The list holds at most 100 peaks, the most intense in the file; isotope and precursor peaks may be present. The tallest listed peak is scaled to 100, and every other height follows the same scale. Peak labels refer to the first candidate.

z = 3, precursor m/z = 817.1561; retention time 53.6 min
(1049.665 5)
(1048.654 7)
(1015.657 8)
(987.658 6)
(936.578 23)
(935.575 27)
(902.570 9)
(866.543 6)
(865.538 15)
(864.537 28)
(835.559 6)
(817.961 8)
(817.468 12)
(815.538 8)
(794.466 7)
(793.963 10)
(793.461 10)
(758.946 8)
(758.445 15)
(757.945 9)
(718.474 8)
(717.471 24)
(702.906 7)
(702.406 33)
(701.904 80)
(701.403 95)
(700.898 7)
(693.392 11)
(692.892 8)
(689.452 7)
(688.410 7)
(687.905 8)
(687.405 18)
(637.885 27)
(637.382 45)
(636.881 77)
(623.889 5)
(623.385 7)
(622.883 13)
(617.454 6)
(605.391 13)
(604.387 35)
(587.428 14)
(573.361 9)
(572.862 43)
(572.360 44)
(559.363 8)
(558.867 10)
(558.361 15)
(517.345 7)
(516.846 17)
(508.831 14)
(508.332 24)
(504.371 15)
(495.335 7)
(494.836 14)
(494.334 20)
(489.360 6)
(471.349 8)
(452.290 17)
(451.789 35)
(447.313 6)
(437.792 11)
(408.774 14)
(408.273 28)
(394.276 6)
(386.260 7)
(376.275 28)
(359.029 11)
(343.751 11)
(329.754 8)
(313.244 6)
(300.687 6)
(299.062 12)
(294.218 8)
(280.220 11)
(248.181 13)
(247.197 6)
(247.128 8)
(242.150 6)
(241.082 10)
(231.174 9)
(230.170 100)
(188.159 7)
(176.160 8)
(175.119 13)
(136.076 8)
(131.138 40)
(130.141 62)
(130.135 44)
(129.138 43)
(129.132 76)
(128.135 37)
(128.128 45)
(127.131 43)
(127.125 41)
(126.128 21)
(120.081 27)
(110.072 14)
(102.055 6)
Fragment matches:
376.275  y1 +K[TMT6plex]
604.387  y2 +K[Succinyl]
717.471  y3 +L
864.537  y4 +F
935.575  y5 +A
1048.654  y6 +I
587.428  b1 +[TMT6plex]-K[TMT6plex]
294.218  b1²⁺
343.751  b2²⁺ +V
815.538  b3 +E
408.273  b3²⁺
902.570  b4 +S
451.789  b4²⁺
1015.657  b5 +L
508.332  b5²⁺
572.360  b6²⁺ +Q
636.881  b7²⁺ +E
701.403  b8²⁺ +E
757.945  b9²⁺ +I
793.461  b10²⁺ +A
692.892  b8-NH3²⁺
987.658  a5
242.150  internal LQ
102.055  imm(E)
120.081  imm(F)
230.170  cleaved tag
126.128  tag reporter
127.125  tag reporter
127.131  tag reporter
128.128  tag reporter
128.135  tag reporter
129.132  tag reporter
129.138  tag reporter
130.135  tag reporter
130.141  tag reporter
131.138  tag reporter
231.174  cleaved tag 13C
408.774  b3²⁺ 13C
452.290  b4²⁺ 13C
508.831  b5²⁺ 13C
572.862  b6²⁺ 13C
573.361  b6²⁺ 13C2
605.391  y2 13C
637.382  b7²⁺ 13C
637.885  b7²⁺ 13C2
693.392  b8-NH3²⁺ 13C
701.904  b8²⁺ 13C
702.406  b8²⁺ 13C2
702.906  b8²⁺ 13C3
718.474  y3 13C
758.445  b9²⁺ 13C
758.946  b9²⁺ 13C2
793.963  b10²⁺ 13C
794.466  b10²⁺ 13C2
865.538  y4 13C
866.543  y4 13C2
936.578  y5 13C
1049.665  y6 13C
Peptide call: [TMT6plex]-K[TMT6plex]VESLQEEIAFLK[Succinyl]K[TMT6plex]
Probability: 0.90
Elemental formula: C104[13C]12H192N21[15N]3O32 | Theoretical neutral mass: 2448.4448 Da | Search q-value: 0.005 | Taxon: Mus musculus | Neutral mass: 2448.446 Da

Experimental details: The sample was sourced from Mus musculus. The sample: strain: C57BL/6 background; material: tibialis anterior muscle; health: mixed: healthy and Duchenne muscular dystrophy models; multiplexed genotypes: wild type, mdx, mdx52 (3 mice each); fraction: IEF fraction 55. The peptides result from digestion with trypsin. Fragment spectra were generated by HCD and measured on Q Exactive.